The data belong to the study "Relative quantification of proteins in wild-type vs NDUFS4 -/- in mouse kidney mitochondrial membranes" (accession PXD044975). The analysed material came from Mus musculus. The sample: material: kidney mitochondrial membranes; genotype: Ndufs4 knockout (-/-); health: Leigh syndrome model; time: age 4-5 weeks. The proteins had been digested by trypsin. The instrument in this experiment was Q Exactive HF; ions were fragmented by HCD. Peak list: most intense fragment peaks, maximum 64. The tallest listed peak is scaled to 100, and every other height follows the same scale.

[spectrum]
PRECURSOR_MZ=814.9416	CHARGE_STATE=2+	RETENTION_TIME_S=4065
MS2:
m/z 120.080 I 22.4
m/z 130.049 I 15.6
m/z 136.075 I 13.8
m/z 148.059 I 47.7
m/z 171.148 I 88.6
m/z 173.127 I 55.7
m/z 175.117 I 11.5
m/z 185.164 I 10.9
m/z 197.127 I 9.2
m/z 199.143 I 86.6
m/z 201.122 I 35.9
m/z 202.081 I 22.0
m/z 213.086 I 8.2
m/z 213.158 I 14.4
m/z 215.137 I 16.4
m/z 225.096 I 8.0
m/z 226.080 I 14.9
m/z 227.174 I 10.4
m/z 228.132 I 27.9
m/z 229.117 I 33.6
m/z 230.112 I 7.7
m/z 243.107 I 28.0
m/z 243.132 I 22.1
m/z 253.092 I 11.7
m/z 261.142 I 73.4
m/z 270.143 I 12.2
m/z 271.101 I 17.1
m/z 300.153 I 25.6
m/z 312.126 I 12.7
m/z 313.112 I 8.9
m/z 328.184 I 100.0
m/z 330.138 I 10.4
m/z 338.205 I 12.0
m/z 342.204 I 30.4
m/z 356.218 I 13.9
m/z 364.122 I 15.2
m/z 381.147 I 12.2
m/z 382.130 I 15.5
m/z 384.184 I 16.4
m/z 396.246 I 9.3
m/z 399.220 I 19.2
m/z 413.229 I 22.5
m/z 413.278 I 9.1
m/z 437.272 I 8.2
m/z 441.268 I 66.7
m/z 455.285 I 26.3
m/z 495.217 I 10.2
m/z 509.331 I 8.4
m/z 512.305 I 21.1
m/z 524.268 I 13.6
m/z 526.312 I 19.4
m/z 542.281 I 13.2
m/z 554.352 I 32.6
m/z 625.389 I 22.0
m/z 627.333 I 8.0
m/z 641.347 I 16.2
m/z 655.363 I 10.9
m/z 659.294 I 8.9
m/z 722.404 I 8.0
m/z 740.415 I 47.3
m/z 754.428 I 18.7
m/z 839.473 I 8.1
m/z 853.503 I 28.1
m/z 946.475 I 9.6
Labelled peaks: [(148.059, "y1 +E"), (261.142, "y2 +L"), (199.143, "b2 +VV"), (328.184, "b3 +E"), (441.268, "b4 +L"), (554.352, "b5 +L"), (625.389, "b6 +A"), (740.415, "b7 +D"), (853.503, "b8 +I"), (130.049, "y1-H2O"), (243.132, "y2-H2O"), (659.294, "y6-H2O"), (722.404, "b7-H2O"), (171.148, "a2"), (173.127, "int SL-CO"), (185.164, "int IV-CO"), (201.122, "int SL"), (202.081, "int NS"), (213.158, "int IV"), (227.174, "int LL"), (228.132, "int VQ"), (229.117, "int VE"), (243.107, "int QN"), (300.153, "int LAD"), (312.126, "int QNS-H2O"), (330.138, "int QNS"), (338.205, "int ELL-H2O"), (356.218, "int ELL"), (399.220, "int ADIV"), (455.285, "int VELL")]
Best candidate: VVELLADIVQNSSLE (99%)
Elemental formula: C71H121N17O26 | Precursor mass error: +1.1 ppm | Share of listed intensity explained: 69% | Cleavages seen: 9 of 14 | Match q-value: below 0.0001 | Source protein: Cytochrome b-c1 complex subunit 1, mitochondrial (Uqcrc1, Q9CZ13) | Residues: 143-157 | Neutral mass: 1627.869 Da